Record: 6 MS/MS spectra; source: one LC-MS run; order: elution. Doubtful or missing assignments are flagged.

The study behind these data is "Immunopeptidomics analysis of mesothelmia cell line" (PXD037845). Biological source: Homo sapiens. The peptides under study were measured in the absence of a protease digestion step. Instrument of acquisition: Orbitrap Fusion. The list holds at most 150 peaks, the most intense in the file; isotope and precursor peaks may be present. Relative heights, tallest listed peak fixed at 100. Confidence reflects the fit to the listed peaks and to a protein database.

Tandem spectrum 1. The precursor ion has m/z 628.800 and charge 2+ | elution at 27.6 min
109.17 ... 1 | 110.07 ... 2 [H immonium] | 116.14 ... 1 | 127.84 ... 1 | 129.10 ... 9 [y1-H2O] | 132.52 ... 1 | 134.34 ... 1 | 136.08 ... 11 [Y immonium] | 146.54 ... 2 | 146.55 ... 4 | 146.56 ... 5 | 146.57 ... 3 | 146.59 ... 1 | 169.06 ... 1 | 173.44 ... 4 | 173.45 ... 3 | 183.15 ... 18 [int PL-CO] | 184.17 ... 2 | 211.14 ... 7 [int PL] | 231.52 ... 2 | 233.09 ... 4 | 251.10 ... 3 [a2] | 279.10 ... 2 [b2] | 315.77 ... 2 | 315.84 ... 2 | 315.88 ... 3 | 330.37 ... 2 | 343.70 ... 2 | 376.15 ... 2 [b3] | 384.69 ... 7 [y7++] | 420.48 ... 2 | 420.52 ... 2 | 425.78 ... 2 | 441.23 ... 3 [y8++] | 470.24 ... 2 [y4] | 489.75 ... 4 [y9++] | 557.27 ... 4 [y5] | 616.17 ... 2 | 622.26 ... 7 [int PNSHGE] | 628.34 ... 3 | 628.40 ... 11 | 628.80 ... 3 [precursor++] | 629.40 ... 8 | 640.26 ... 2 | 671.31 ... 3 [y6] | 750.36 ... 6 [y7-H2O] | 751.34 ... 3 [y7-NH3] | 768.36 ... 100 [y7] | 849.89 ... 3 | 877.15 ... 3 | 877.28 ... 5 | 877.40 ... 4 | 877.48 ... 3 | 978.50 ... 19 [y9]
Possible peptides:
  YDPLPNSHGEK - 0.98
Modifications: none
Theoretical neutral mass: 1255.5833 Da
Matched intensity: 70%
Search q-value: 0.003
Measured neutral mass: 1255.585 Da

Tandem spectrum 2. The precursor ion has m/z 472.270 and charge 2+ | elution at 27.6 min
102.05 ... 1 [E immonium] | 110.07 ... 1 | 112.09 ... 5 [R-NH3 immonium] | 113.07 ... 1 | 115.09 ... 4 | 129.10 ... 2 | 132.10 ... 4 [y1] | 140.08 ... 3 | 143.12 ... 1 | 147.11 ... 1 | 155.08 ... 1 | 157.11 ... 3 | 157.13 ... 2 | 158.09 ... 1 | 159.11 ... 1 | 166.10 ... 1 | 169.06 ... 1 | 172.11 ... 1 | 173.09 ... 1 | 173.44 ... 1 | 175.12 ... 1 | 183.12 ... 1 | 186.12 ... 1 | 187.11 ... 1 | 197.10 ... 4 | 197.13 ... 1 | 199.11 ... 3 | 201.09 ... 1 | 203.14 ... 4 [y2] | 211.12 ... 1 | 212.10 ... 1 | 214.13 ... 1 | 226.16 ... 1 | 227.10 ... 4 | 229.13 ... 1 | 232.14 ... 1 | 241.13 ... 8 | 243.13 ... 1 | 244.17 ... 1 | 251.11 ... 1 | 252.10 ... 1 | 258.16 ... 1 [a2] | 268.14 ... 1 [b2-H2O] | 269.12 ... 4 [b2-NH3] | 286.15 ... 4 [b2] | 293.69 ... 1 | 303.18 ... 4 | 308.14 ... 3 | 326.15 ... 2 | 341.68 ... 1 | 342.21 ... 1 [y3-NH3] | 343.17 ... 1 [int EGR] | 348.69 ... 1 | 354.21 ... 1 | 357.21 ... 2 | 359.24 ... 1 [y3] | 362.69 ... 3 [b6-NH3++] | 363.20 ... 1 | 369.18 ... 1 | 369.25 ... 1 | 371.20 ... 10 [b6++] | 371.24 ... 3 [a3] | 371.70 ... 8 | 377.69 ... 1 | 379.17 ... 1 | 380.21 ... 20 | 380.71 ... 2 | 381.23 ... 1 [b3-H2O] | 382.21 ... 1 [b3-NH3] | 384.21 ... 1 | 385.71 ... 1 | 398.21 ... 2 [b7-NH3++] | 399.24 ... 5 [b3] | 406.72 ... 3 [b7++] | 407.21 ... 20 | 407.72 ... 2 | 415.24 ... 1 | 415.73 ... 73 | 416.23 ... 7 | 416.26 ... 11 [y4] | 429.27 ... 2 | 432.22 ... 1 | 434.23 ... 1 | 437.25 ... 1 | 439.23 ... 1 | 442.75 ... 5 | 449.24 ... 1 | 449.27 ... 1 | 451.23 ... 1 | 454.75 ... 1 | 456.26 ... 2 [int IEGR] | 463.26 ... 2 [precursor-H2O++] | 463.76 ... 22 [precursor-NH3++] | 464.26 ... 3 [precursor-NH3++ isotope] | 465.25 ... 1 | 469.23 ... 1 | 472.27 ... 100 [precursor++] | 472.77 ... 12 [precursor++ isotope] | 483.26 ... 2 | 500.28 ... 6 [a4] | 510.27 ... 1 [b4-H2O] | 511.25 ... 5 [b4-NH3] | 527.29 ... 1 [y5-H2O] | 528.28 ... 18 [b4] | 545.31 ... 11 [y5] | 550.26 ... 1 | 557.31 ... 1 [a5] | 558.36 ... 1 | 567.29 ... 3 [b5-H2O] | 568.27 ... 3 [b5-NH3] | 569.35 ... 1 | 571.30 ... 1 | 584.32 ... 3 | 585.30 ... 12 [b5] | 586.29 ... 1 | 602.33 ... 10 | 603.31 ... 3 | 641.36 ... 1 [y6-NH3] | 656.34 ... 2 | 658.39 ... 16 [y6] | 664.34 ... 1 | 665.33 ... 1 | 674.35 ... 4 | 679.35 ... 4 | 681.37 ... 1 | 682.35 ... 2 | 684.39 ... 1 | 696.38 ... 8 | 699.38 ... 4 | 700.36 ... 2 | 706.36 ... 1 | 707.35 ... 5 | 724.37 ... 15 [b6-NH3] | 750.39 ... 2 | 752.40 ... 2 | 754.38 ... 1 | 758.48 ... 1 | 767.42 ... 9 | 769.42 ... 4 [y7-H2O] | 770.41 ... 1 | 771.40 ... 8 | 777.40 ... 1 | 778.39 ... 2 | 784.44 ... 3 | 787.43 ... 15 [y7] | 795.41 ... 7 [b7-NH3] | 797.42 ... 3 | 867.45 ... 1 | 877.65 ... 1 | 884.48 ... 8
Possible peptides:
  REIEGRAI - 0.98
Modifications: none
Theoretical neutral mass: 942.5247 Da
Matched intensity: 51%
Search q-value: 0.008
Measured neutral mass: 942.525 Da

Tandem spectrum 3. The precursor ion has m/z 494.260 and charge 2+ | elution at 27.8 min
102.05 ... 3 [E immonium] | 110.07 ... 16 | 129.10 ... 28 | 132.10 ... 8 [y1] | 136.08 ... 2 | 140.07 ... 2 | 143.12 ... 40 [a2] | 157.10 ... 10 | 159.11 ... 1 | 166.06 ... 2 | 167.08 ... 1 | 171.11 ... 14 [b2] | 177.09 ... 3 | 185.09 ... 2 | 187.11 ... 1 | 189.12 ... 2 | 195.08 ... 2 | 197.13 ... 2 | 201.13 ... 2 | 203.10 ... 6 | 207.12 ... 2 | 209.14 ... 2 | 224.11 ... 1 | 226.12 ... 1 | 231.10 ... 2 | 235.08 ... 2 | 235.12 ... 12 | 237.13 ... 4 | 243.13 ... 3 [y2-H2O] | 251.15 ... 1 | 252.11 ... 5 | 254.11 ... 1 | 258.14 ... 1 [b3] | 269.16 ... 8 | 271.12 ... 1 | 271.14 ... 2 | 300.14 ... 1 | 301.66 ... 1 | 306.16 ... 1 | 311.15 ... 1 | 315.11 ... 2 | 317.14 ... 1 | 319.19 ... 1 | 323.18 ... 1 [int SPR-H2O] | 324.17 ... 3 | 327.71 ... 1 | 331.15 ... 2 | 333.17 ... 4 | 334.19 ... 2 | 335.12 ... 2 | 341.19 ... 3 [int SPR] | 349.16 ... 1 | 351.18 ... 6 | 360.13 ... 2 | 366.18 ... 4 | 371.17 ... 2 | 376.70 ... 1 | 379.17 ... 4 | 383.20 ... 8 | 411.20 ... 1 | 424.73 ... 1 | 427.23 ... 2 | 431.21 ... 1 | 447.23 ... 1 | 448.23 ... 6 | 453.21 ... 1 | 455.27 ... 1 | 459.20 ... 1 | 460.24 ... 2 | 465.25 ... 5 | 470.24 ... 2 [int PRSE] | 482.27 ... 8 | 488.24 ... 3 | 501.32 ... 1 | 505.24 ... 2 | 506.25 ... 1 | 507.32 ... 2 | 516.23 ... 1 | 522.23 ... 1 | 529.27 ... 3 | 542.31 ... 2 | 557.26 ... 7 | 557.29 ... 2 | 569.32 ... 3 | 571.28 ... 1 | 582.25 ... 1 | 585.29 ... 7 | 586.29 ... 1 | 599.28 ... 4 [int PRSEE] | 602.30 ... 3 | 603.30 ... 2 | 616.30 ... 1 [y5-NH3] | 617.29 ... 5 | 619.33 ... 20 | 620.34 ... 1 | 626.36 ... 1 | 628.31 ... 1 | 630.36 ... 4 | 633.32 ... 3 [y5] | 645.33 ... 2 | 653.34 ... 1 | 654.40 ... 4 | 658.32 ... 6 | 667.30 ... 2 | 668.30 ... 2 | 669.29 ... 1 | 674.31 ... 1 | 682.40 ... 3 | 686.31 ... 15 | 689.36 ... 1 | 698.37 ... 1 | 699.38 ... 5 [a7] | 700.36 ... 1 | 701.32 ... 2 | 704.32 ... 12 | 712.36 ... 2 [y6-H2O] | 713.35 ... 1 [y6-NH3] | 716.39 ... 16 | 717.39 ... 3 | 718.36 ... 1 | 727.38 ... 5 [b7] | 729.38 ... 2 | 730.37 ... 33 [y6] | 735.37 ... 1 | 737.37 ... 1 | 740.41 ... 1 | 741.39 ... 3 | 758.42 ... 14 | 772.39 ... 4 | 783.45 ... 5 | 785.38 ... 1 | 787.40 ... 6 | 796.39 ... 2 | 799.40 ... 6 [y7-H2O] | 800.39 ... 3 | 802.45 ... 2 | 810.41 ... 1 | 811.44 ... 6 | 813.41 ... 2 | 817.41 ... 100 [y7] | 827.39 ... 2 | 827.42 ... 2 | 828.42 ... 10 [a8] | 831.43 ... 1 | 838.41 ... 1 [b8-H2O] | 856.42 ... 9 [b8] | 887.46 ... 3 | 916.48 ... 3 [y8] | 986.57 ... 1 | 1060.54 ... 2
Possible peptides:
  AVSPRSEEL - 0.98
Modifications: none
Theoretical neutral mass: 986.5033 Da
Matched intensity: 38%
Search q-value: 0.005
Measured neutral mass: 986.505 Da
Likely co-fragmented peptide: GVNPHVNHL, 2+, precursor 493.76. Ions: b2 (157.10), y2 (269.16), b3 (271.14), y3 (383.20), y4 (482.27), y5 (619.33), y6 (716.39), b7 (718.36)

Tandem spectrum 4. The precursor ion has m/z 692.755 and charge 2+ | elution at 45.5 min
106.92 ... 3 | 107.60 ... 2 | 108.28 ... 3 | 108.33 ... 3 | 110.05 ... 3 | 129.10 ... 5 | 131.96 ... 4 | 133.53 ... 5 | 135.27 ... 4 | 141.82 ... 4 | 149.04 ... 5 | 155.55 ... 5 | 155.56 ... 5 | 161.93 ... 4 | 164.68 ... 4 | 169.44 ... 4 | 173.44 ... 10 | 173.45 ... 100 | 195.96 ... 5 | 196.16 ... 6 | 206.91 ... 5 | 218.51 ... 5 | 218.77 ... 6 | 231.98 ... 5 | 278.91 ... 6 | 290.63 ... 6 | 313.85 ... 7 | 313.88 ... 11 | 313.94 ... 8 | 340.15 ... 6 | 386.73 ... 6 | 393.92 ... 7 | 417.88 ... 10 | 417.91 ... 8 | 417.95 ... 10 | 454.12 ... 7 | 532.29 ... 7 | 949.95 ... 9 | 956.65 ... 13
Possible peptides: unassigned
Measured neutral mass: 1383.495 Da

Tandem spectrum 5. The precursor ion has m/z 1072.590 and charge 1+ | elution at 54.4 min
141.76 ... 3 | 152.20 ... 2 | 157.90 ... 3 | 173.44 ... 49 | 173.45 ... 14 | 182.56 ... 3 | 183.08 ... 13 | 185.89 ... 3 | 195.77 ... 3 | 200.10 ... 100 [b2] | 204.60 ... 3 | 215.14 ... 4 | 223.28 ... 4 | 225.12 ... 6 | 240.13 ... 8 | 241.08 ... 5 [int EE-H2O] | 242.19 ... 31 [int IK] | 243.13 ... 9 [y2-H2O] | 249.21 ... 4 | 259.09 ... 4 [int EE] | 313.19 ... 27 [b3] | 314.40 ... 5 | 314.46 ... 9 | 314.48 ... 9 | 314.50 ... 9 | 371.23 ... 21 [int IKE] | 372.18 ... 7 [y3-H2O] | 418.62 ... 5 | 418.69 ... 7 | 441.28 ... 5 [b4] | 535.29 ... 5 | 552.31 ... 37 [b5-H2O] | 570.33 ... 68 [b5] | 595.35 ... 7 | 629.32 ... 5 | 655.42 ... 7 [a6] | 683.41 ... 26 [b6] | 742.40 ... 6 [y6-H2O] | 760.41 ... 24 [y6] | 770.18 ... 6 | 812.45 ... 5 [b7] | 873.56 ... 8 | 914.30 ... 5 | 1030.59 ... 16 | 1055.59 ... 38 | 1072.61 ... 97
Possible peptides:
  AQIKELEEL - 0.95
Modifications: none
Theoretical neutral mass: 1071.5812 Da
Matched intensity: 52%
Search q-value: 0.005
Measured neutral mass: 1071.583 Da

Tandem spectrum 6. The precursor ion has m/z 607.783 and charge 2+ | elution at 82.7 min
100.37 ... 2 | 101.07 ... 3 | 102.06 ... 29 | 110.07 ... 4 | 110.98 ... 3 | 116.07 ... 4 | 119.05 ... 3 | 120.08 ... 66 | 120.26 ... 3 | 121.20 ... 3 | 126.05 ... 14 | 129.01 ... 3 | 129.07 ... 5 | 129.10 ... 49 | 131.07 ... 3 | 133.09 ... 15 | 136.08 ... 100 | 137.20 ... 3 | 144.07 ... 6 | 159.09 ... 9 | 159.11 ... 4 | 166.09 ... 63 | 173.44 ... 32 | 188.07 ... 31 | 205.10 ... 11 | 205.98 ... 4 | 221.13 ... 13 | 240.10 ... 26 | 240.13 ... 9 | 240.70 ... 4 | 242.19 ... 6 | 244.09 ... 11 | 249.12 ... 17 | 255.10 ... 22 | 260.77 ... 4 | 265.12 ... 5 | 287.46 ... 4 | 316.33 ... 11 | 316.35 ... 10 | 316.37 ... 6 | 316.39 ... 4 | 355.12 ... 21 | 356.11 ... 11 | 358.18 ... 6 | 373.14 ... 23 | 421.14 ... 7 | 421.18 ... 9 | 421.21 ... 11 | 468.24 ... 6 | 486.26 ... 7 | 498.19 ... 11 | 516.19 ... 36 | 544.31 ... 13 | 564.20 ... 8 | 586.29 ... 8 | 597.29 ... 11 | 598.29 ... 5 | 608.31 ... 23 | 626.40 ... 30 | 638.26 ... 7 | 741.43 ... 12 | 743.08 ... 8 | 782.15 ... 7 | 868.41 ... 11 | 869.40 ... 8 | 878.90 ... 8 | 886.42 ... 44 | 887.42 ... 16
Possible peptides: unknown
Measured neutral mass: 1213.551 Da